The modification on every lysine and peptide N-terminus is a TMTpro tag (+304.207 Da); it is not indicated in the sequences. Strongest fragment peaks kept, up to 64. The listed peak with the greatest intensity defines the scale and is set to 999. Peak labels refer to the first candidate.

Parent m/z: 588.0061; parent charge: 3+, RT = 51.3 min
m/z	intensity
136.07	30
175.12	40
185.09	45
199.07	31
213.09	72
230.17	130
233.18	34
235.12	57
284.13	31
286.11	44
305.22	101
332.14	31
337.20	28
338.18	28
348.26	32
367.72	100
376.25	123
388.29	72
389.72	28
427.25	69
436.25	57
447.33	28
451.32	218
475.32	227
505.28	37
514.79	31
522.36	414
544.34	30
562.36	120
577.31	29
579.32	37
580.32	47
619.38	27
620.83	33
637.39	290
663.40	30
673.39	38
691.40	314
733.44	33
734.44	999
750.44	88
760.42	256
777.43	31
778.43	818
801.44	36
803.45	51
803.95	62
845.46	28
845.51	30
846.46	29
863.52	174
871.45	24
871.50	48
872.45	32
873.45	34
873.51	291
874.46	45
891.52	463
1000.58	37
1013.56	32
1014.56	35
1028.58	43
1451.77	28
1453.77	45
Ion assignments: 185.09 PD-CO internal, 213.09 PD internal, 235.12 HP internal, 284.13 PDA internal, 305.22 cleaved tag, 338.18 SLH internal, 348.26 a1+, 367.72 y4++, 376.25 b1+, 427.25 y5-H2O++, 436.25 y5++, 447.33 a2+, 451.32 y1+, 475.32 b2+, 514.79 b7++, 522.36 y2+, 544.34 b3-H2O+, 562.36 b3+, 619.38 y3-H2O+, 620.83 b9++, 637.39 y3+, 663.40 a4+, 673.39 b4-H2O+, 691.40 b4+, 734.44 y4+, 750.44 a5+, 760.42 b5-H2O+, 778.43 b5+, 863.52 a6+, 871.50 y5+, 873.51 b6-H2O+, 891.52 b6+, 1000.58 a7+, 1028.58 b7+
Candidate sequences:
- AVSESLHPDAK (confidence 0.99)
Modified residues: only the fixed ones | Elemental formula: C65[13C]14H130N16[15N]4O24 | Theoretical neutral mass: 1760.9918 Da | Backbone bonds with an ion: 10 of 10 | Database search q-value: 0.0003 | Taxon: Mus musculus | Measured neutral mass: 1760.996 Da

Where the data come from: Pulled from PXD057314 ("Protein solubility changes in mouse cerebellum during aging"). Sample source (organism): Mus musculus. Sample conditions: run type: fraction series; material: cerebellum; fraction: 64. Digestion enzyme: trypsin. Data were collected with HCD fragmentation on Orbitrap Exploris 480.